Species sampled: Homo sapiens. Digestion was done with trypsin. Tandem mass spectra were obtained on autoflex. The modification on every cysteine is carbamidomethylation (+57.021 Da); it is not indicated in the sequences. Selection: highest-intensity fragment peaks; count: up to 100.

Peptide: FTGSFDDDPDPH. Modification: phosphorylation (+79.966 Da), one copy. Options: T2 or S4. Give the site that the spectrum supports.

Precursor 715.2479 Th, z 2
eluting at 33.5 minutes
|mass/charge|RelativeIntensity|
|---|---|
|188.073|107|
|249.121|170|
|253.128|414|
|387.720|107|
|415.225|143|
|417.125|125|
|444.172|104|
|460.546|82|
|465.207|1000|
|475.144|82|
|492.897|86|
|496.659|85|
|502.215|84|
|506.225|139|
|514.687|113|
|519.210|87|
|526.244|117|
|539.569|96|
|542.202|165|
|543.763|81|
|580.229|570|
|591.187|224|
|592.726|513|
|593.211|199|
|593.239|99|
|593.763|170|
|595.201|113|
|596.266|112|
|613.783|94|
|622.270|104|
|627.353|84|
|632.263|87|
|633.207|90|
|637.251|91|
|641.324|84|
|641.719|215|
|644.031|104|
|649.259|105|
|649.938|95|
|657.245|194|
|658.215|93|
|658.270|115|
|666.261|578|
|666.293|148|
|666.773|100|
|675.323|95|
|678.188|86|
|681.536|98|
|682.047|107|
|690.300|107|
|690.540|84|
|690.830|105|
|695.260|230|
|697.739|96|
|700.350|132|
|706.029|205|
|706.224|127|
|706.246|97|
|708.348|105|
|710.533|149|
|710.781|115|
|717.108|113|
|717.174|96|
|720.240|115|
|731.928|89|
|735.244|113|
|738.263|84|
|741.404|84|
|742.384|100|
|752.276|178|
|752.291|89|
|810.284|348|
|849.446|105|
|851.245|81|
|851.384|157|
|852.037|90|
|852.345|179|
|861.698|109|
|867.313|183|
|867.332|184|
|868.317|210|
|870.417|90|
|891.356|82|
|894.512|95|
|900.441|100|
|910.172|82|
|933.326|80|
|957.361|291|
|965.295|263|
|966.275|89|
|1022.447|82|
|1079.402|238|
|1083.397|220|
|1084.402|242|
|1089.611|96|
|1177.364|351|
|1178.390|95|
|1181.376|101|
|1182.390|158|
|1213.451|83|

The modified residue is S4: FTGS[Phospho]FDDDPDPH. A fit to b2 at 249.121, y10(2+) at 591.187 and y10 at 1181.376 is obtained with S4 and not with T2.

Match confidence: very strong
Labelled peaks:
  249.121 b2
  253.128 y2
  465.207 y4
  542.202 y10-H3PO4(2+)
  580.229 y5
  591.187 y10(2+)
  592.726 y11-H3PO4(2+)
  637.251 b6-H3PO4
  641.719 y11(2+)
  666.261 prec-H3PO4(2+)
  695.260 y6
  706.246 prec-H2O(2+)
  735.244 b6
  752.291 b7-H3PO4
  810.284 y7
  867.313 b8-H3PO4
  957.361 y8
  965.295 b8
  1079.402 b10-H3PO4
  1083.397 y10-H3PO4
  1084.402 y10-H3PO4+i
  1177.364 b10
  1181.376 y10